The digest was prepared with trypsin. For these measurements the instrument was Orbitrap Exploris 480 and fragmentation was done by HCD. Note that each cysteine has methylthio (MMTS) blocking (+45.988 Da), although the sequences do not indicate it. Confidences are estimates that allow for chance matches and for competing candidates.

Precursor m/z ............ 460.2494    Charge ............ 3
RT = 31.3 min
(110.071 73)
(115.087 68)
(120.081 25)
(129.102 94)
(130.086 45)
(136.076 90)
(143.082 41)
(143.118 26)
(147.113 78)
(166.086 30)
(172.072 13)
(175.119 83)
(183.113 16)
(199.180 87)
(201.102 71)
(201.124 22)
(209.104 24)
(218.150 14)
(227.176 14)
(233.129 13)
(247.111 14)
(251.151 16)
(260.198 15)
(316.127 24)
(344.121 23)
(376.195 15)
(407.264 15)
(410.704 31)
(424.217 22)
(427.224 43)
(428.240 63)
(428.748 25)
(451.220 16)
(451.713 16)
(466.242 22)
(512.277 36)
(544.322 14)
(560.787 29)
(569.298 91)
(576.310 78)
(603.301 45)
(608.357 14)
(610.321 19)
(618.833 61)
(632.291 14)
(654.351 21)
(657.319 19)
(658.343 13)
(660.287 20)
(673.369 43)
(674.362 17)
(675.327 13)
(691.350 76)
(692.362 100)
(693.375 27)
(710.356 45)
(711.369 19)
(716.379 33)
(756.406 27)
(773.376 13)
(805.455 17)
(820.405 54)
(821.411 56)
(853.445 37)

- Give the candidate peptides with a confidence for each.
  * AAVNGIHLHYQR, almost certain, 99%

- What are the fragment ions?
  175.119 y1, 466.242 y3, 603.301 y4, 716.379 y5, 853.445 y6, 427.224 y6(2+), 512.277 y8(2+), 569.298 y9(2+), 618.833 y10(2+), 654.351 y11(2+), 143.082 b2, 560.787 y9-NH3(2+), 610.321 y10-NH3(2+), 115.087 a2, 110.071 H immonium, 136.076 Y immonium
Probable second peptide in the scan: VM[Oxidation]EHFIK, charge 2, m/z 460.24; its peaks: 147.113 y1, 247.111 b2, 260.198 y2, 407.264 y3, 544.322 y4, 673.369 y5, 820.405 y6